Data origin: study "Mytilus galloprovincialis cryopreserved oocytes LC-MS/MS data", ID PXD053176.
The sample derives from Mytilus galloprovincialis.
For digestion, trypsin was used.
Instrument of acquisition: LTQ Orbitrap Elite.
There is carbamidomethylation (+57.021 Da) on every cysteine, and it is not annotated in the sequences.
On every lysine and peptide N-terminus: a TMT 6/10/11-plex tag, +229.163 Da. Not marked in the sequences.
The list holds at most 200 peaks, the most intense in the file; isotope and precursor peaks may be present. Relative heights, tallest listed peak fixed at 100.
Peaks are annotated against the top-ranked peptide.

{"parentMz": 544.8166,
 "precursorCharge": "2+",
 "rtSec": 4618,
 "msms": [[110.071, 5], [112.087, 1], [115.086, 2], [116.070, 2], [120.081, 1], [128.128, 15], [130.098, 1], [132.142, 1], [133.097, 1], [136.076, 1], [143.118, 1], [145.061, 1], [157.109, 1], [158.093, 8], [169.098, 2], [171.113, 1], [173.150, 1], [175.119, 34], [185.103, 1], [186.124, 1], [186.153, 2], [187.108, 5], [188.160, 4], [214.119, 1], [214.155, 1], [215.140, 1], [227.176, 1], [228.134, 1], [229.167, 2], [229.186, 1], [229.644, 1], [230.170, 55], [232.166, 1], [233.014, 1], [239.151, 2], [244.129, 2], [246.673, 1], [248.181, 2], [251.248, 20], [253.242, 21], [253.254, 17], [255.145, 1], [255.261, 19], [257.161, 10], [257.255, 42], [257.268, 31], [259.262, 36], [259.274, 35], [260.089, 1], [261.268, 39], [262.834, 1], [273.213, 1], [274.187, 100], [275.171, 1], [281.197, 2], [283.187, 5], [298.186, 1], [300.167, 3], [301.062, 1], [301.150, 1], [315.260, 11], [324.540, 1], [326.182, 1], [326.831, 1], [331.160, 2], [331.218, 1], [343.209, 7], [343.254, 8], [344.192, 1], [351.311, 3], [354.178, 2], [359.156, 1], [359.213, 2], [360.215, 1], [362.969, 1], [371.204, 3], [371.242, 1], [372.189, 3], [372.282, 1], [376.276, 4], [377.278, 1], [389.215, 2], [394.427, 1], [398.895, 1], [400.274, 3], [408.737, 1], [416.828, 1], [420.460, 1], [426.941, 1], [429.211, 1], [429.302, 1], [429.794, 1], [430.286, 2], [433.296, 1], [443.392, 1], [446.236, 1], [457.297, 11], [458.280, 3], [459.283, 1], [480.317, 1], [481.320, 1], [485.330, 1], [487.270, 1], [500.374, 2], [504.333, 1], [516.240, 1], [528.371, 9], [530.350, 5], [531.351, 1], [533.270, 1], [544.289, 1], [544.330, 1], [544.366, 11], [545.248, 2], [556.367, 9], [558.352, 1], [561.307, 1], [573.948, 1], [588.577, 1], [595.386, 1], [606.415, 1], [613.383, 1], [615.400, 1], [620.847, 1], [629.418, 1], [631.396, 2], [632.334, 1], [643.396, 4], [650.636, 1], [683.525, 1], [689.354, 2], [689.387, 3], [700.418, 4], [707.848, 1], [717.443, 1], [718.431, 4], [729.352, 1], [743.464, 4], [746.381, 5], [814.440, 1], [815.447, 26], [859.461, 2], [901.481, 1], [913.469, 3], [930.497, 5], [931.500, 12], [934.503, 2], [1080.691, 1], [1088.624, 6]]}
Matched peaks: 175.12 is y(1) +R; 274.19 is y(2) +V; 389.22 is y(3) +N[Deamidated]; 446.24 is y(4) +G; 533.27 is y(5) +S; 632.33 is y(6) +V; 689.35 is y(7) +G; 746.38 is y(8) +G; 343.25 is b(1) +I; 400.27 is b(2) +G; 457.30 is b(3) +G; 556.37 is b(4) +V; 643.40 is b(5) +S; 700.42 is b(6) +G; 815.45 is b(7) +N[Deamidated]; 157.11 is y(1)-H2O; 158.09 is y(1)-NH3; 257.16 is y(2)-NH3; 371.20 is y(3)-H2O; 372.19 is y(3)-NH3; 429.21 is y(4)-NH3; 516.24 is y(5)-NH3; 729.35 is y(8)-NH3; 315.26 is a(1); 372.28 is a(2); 429.30 is a(3); 528.37 is a(4); 615.40 is a(5); 1088.62 is prec; 214.12 is int GGV; 244.13 is int GVS; 260.09 is int SGN[Deamidated]; 301.15 is int GGVS; 359.16 is int VSGN[Deamidated]; 112.09 is immonium R-NH3; 230.17 is whole tag; 128.13 is tag reporter
Proposed sequence: IGGVSGN[Deamidated]VR 0.99
Chemical formula: C43[13C]4H82N13[15N]O15; Calculated monoisotopic mass: 1087.6189 Da; Error: -0.2 ppm; Cleavages seen: 8 of 8